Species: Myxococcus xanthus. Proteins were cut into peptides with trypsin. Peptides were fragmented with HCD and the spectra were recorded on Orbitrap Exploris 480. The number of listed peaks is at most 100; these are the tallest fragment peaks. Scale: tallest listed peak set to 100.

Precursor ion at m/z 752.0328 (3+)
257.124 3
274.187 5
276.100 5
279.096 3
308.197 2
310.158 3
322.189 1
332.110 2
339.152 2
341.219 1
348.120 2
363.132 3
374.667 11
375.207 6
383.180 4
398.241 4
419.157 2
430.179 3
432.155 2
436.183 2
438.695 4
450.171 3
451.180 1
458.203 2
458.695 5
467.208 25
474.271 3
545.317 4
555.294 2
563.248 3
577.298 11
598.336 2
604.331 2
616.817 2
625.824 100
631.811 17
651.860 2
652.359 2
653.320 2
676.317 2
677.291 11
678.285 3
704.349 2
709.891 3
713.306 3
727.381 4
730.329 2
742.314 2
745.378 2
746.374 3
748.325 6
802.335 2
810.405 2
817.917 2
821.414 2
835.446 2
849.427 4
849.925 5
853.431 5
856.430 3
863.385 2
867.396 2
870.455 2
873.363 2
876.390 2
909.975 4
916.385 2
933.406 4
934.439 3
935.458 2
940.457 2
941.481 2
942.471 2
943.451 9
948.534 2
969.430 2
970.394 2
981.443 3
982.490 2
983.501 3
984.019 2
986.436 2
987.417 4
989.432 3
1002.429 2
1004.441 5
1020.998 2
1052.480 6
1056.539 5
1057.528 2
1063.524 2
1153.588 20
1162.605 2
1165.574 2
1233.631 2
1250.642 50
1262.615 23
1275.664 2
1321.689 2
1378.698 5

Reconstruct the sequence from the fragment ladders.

With m/z 752.0328 and charge 3+, the precursor has a neutral mass of 2253.077 Da.

y ions, from the C-terminus, starting at water plus a proton (19.018):
y2 322.189: +303.171 = tentatively F + R, order unknown
y4 598.336: +276.147 = tentatively L/I + Y, order unknown
y5 727.381: +129.045 = E
y6 856.430: +129.049 = E
y7 943.451: +87.021 = S
y8 1056.539: +113.088 = L/I
y9 1153.588: +97.049 = P
y10 1250.642: +97.054 = P
y11 1321.689: +71.047 = A
y12 1378.698: +57.009 = G
Whole peptide (MH+) minus the last y ion: 875.39 = a stretch of undetermined residues

The b-ion series, read from the N-terminus, with a start of 1.007 (one proton):
b2 276.100: +275.093 = tentatively M(+15.99) + Q, order unknown
b3 363.132: +87.032 = S
b4 450.171: +87.039 = S
b5 563.248: +113.077 = L/I
b6 677.291: +114.043 = N
b7 748.325: +71.034 = A
b8 876.390: +128.065 = Q
b9 933.406: +57.016 = G
b10 1004.441: +71.035 = A

These steps get as far as <gap 275.093>SSLNAQGAPPLSEE<gap 276.147><gap 303.171>, leaving the gaps open. L is written for L/I.

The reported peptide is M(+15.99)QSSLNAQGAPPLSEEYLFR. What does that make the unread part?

275.093 Da is M(+15.99)Q, whose residues add up to 275.094.
276.147 Da is YL, whose residues add up to 276.147.
303.171 Da is FR, whose residues add up to 303.170.
Total: 2253.074 Da calculated, 2253.077 Da from the precursor.

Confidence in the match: very strong
Explained peaks: 625.824 y10²⁺ | 1250.642 y10 | 1153.588 y9 | 677.291 b6 | 577.298 y9²⁺ | 943.451 y7 | 748.325 b7 | 276.100 b2 | 1004.441 b10 | 1378.698 y12 | 1056.539 y8 | 987.417 b10-NH3 | 727.381 y5 | 933.406 b9 | 563.248 b5 | 450.171 b4 | 856.430 y6 | 363.132 b3 | 257.124 internal AQG | 1233.631 y10-NH3 | 986.436 b10-H2O | 916.385 b9-NH3 | 876.390 b8 | 598.336 y4 | 730.329 b7-H2O | 308.197 internal PPL | 616.817 y10-H2O²⁺ | 1321.689 y11 | 432.155 b4-H2O | 745.378 y13-NH3²⁺ | 322.189 y2